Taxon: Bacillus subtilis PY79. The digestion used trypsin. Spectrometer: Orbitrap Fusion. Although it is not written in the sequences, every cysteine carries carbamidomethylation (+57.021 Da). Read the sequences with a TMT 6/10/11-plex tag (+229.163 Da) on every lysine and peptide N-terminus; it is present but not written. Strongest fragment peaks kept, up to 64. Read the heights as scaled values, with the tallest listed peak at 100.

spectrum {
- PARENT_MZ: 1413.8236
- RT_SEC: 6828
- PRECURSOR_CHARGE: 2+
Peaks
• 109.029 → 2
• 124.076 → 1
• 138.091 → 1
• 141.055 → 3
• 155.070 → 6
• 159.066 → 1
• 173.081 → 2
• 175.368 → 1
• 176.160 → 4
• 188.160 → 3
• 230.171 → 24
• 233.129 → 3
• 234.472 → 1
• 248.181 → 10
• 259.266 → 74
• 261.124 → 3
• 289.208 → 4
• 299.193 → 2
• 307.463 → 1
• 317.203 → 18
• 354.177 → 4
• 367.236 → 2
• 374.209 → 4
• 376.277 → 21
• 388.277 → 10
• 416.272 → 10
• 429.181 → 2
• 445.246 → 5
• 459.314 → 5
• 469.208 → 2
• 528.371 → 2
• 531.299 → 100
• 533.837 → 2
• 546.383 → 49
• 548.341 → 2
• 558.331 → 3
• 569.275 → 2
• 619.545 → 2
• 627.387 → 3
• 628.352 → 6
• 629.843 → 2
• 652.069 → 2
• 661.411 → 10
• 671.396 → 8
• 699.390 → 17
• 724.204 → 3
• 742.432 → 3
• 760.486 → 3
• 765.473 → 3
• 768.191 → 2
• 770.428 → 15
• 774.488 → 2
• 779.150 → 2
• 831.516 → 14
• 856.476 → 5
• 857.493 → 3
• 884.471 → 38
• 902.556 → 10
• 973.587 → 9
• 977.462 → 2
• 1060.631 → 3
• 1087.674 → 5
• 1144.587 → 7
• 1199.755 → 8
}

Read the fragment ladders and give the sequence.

The precursor ion at m/z 1413.8236 carries charge 2+, so its neutral mass is 2825.633 Da.

For the y series, read from the C-terminus and start from water plus a proton (19.018):
y1 376.277: +357.259 = K(+229.16)
y3 546.383: +170.106 = a gap that could be A + V, or G + L/I
y4 661.411: +115.028 = D
y5 774.488: +113.077 = L/I
y6 831.516: +57.028 = G
y7 902.556: +71.040 = A
y8 973.587: +71.031 = A
y10 1199.755: +226.168 = maybe L/I + L/I
Spacing between the final y ion and MH+: 1626.88 = unidentified residues

Starting from a proton (1.007), the b series reads from the N-terminus:
b1 317.203: +316.196 = S with the terminal +229.16
b2 416.272: +99.069 = V
b3 531.299: +115.027 = D
b4 628.352: +97.053 = P
b5 699.390: +71.038 = A
b6 770.428: +71.038 = A
b7 884.471: +114.043 = N
b9 1144.587: +260.116 = a gap that could be L/I + M(+15.99), or P + Y

b 1144.587 plus y 1199.755 differs from the neutral mass plus two protons by 483.31 = unidentified residues

What the steps support is SVDPAAN(260.116 Da)(483.31 Da)(226.168 Da)AAGLD(170.106 Da)K; they leave the rest open. I and L are not distinguished.

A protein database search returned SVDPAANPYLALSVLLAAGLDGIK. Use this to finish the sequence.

PY weighs 260.116, for the gap of 260.116.
LALSV weighs 483.306, for the gap of 483.31.
LL weighs 226.168, for the gap of 226.168.
GI weighs 170.106, for the gap of 170.106.
Total: 2825.631 Da calculated, 2825.633 Da from the precursor.

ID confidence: 0.99
Labelled peaks:
m/z 230.171: intact tag
m/z 233.129: int PY-28
m/z 261.124: int PY
m/z 289.208: a1
m/z 317.203: b1
m/z 354.177: int PAAN
m/z 374.209: int PYL
m/z 376.277: y1
m/z 388.277: a2
m/z 416.272: b2
m/z 445.246: int PYLA
m/z 528.371: y3-18
m/z 531.299: b3
m/z 546.383: y3
m/z 558.331: int PYLAL
m/z 628.352: b4
m/z 661.411: y4
m/z 671.396: a5
m/z 699.390: b5
m/z 742.432: a6
m/z 770.428: b6
m/z 774.488: y5
m/z 831.516: y6
m/z 856.476: a7
m/z 884.471: b7
m/z 902.556: y7
m/z 973.587: y8
m/z 1144.587: b9
m/z 1199.755: y10